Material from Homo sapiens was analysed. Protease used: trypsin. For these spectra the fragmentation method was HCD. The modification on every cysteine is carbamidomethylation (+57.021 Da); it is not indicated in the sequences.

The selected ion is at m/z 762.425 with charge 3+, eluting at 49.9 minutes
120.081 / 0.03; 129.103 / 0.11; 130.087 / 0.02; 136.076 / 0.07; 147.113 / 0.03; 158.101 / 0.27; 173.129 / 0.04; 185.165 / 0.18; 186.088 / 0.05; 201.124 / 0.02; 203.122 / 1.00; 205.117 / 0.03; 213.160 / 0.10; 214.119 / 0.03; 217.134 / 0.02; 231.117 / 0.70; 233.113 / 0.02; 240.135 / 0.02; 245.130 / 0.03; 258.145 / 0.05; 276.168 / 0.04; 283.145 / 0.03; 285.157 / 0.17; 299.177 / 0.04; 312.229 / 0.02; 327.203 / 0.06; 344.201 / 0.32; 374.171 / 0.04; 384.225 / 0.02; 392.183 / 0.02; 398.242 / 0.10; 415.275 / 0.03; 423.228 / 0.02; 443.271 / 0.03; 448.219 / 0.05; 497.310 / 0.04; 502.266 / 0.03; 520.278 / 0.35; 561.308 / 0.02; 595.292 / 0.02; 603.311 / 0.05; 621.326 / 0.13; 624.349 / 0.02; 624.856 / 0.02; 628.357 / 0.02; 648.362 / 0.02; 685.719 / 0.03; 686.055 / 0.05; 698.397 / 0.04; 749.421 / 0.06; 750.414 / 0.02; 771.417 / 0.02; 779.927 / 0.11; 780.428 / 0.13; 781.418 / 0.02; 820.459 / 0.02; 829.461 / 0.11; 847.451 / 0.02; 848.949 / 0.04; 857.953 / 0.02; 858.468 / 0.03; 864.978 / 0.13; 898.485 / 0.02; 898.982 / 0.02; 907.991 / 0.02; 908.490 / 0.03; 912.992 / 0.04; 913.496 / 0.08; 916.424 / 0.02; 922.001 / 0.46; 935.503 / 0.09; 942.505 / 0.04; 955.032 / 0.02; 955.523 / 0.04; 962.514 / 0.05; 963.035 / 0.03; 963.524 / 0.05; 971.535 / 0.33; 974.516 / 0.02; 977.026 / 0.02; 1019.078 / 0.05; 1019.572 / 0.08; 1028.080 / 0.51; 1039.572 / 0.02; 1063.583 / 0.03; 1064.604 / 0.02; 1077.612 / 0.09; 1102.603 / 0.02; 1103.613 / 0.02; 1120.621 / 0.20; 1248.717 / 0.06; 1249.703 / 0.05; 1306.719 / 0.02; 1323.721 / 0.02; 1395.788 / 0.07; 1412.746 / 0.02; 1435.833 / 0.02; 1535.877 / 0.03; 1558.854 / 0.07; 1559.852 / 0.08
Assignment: MVLVNAVYFKGKWKTPFEK, probability 0.99
Molecular formula: C111H169N25O25S; Calculated mass: 2284.2442 Da; Backbone bonds with an ion: 16 of 18; Protein: Plasminogen activator inhibitor 2 (SERPINB2, P05120); Taxon: Homo sapiens; Neutral mass: 2284.253 Da; Residues whose order the peaks leave open: G11-K12, F17-E18
Fragment matches: 147.113 [y1], 423.228 [y3], 520.278 [y4], 621.326 [y5], 749.421 [y6], 935.503 [y7], 1120.621 [y9], 1248.717 [y10], 624.856 [y10++], 1395.788 [y11], 698.397 [y11++], 1558.854 [y12], 779.927 [y12++], 829.461 [y13++], 864.978 [y14++], 922.001 [y15++], 971.535 [y16++], 1028.080 [y17++], 685.719 [y17+++], 1077.612 [y18++], 231.117 [b2], 344.201 [b3], 443.271 [b4], 628.357 [b6], 129.103 [y1-H2O], 130.087 [y1-NH3], 258.145 [y2-H2O], 502.266 [y4-H2O], 603.311 [y5-H2O], 1102.603 [y9-H2O], 771.417 [y12-NH3++], 820.459 [y13-H2O++], 912.992 [y15-H2O++], 913.496 [y15-NH3++], 1019.078 [y17-H2O++], 1019.572 [y17-NH3++], 203.122 [a2], 415.275 [a4], 185.165 [VL-CO internal], 186.088 [NA internal], 213.160 [VL internal], 214.119 [VN internal], 217.134 [PF-CO internal], 245.130 [PF internal], 285.157 [VNA internal], 312.229 [VLV internal], 327.203 [LVN internal], 374.171 [PFE internal], 384.225 [VNAV internal], 398.242 [LVNA internal], 448.219 [NAVY internal], 120.081 [F immonium], 136.076 [Y immonium], 686.055 [y17+++ M+1], 780.428 [y12++ M+1], 1103.613 [y9-H2O M+1], 1559.852 [y12 M+1]